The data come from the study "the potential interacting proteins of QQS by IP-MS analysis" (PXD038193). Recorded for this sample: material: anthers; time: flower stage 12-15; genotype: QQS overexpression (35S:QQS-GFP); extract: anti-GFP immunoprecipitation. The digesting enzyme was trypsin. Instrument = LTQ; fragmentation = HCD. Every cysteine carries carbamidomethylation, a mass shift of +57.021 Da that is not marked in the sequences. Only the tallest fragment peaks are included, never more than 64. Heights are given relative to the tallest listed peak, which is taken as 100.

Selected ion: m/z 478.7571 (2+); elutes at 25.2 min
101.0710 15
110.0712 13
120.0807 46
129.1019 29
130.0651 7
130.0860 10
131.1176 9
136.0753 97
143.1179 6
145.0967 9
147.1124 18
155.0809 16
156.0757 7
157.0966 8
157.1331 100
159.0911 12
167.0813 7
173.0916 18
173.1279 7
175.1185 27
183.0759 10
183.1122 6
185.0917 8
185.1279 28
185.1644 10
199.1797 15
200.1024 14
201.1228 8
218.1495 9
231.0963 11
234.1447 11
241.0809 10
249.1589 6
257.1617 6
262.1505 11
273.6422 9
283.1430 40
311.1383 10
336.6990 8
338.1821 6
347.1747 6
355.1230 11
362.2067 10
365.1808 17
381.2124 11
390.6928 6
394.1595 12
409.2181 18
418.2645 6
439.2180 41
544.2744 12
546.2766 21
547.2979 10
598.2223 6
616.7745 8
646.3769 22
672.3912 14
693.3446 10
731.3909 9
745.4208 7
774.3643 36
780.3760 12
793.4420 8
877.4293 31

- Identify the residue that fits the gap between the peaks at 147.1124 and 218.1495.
  For a gap of 71.0371, the match is alanine (A), with residue mass 71.0371.

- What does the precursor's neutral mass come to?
  It is 955.500 Da, since (m/z − 1.00728) × 2 gives that value.

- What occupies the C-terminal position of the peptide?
  Residue: lysine (K).

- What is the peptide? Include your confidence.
  YFVESIAK 99%

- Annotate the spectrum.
  120.0807 [immonium F]; 129.1019 [y1-H2O]; 130.0860 [y1-NH3]; 136.0753 [immonium Y]; 147.1124 [y1]; 201.1228 [y2-NH3]; 218.1495 [y2]; 283.1430 [a2]; 311.1383 [b2]; 418.2645 [y4]; 646.3769 [y6]; 793.4420 [y7]
Probably co-isolated: LAQEDPSFHFSR [z=3] - 175.1185 [y1]; 185.1279 [b2]; 262.1505 [y2]; 409.2181 [y3]; 546.2766 [y4]; 693.3446 [y5]; 780.3760 [y6]; 877.4293 [y7]